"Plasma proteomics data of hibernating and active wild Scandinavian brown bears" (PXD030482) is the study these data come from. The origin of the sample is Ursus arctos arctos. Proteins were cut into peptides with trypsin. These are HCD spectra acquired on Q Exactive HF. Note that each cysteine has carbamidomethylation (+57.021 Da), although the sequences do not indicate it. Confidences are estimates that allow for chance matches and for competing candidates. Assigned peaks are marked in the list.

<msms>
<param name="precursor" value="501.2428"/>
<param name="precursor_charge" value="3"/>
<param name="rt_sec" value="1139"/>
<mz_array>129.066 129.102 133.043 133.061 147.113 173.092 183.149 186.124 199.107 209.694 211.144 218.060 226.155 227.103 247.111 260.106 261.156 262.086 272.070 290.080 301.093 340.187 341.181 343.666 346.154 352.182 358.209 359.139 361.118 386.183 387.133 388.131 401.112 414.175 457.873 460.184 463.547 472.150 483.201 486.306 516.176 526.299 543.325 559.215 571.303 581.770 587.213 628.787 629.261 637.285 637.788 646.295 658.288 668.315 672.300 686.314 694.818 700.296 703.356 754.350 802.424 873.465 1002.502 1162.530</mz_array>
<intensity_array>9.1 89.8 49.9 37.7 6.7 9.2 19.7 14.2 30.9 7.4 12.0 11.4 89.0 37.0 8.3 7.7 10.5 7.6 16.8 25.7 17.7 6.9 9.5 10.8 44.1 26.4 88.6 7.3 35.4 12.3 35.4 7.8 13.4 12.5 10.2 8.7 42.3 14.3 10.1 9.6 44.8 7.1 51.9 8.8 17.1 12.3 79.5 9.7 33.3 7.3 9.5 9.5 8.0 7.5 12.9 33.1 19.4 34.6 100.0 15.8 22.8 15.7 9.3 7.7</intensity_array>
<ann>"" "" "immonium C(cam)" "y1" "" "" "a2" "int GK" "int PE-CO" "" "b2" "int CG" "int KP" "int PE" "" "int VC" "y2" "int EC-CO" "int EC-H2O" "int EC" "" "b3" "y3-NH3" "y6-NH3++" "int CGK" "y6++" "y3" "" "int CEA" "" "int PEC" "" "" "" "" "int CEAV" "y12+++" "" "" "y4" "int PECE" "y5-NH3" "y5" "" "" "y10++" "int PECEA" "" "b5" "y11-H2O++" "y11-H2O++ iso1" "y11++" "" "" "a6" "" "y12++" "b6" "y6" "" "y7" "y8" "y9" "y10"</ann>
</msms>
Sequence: LPECEAVCGKPKN
Certainty: 99%
Close rivals: none close
Backbone bonds with an ion: 12 of 12 | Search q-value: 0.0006 | Observed mass: 1500.707 Da | Specificity: one end was not made by the enzyme